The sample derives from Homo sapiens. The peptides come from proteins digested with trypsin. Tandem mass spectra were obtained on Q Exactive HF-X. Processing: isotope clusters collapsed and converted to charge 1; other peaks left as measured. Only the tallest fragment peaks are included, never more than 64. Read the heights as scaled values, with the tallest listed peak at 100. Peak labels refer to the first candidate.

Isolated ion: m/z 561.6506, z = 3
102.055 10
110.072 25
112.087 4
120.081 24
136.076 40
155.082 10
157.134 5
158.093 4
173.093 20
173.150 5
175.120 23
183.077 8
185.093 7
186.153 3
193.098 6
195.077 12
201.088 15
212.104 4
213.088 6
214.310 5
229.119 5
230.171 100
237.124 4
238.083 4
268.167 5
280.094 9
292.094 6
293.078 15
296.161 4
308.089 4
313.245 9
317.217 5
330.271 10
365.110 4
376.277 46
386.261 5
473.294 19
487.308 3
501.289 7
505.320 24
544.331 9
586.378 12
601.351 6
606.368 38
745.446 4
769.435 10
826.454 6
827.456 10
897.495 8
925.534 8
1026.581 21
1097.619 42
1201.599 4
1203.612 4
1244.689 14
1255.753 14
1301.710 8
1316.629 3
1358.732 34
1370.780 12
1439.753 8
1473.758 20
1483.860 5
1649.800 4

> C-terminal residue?
Residue: lysine (K).

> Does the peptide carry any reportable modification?
Reportable modification: yes; a TMT 6/10/11-plex tag on K5 and a TMT 6/10/11-plex tag on K11.

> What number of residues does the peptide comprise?
11 amino acid residues.

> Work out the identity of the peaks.
- a1, 102.055
- immonium Y, 136.076
- a2, 173.093
- b2-H2O, 183.077
- b2, 201.088
- tag ion, 230.171
- b3-H2O, 296.161
- y1, 376.277
- y2-H2O, 487.308
- y2, 505.320
- DK(tmt)A internal, 544.331
- IDK(tmt) internal, 586.378
- DK(tmt)AG internal, 601.351
- y3, 606.368
- y4, 769.435
- y5, 826.454
- y6, 897.495

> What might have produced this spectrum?
EAIDK(tmt)AGYTEK(tmt) - very high, 99%

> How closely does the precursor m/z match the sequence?
Calc. m/z 561.6504, error +0.4 ppm.